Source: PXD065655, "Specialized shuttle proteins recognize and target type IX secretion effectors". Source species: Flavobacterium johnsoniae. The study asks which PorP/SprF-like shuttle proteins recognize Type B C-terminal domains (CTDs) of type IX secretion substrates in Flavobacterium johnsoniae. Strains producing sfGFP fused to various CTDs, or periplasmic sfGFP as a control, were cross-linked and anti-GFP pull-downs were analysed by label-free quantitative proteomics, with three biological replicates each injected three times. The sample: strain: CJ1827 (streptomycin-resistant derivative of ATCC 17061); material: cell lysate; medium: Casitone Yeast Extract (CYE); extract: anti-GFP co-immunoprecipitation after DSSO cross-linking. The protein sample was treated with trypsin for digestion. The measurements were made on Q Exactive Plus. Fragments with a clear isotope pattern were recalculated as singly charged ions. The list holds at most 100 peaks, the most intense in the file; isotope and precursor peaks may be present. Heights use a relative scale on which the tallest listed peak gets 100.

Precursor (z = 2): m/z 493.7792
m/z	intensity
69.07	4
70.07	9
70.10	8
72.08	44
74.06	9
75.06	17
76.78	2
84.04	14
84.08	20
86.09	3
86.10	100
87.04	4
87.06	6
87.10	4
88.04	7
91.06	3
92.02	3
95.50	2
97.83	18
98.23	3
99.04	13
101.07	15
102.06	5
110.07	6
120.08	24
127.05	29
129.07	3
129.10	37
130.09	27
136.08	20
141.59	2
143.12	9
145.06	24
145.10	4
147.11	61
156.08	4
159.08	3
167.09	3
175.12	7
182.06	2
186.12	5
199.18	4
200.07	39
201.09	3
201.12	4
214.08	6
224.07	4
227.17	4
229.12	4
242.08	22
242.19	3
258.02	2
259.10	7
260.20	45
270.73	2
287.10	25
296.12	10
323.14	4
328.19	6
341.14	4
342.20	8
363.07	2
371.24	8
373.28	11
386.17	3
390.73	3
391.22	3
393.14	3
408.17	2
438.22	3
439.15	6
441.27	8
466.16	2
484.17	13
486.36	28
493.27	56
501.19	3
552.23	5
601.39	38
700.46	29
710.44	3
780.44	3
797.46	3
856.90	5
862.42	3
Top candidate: (+57.02)-DNVDLIIK
Estimated probability: 60%
Competing matches: D(+57.02)NVDLIIK, 15%
The doubt is over which residue is modified.
Identified fragments for the leading candidate: immonium L/I (86.10), y1+ (147.11), y2+ (260.20), immonium V (72.08), y5+ (601.39), y1-H2O+ (129.10), y6+ (700.46), y4+ (486.36), y1-NH3+ (130.09), b2+ (287.10), a1+ (145.06), immonium K-NH3 (84.08), b4-NH3+ (484.17), y3+ (373.28), internal-VDLI (441.27), internal-DLI (342.20), a2+ (259.10), immonium D (88.04), immonium N (87.06), internal-VDL (328.19), internal-DL-CO (201.12), internal-LI-CO (199.18), internal-DL (229.12), immonium L/I M+1 (87.10), internal-LI (227.17), b4+ (501.19), y2-H2O+ (242.19), b3+ (386.17)